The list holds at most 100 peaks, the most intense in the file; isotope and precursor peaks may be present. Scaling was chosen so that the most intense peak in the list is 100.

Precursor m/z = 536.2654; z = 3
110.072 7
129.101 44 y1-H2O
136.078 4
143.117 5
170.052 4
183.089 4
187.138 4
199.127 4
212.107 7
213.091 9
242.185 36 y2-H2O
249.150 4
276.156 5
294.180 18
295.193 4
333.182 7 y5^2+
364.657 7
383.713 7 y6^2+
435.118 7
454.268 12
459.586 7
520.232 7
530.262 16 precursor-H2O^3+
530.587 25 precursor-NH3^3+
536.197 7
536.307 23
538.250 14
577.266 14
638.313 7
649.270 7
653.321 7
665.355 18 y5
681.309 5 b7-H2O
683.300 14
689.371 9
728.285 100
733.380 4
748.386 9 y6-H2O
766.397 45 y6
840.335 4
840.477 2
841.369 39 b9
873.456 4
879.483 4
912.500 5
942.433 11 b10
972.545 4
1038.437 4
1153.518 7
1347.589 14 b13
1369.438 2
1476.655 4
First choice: GQRDNAGAATEEFIK (low, 60%)

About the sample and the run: The material is from Mus musculus. Sample conditions: strain: C57BL/6; material: secretome (conditioned medium) of spleen-derived macrophages; medium: RPMI with 1% penicillin-streptomycin (serum-free, 12 h conditioning). Proteins were subjected to digestion with trypsin. Instrument of acquisition: TripleTOF 6600.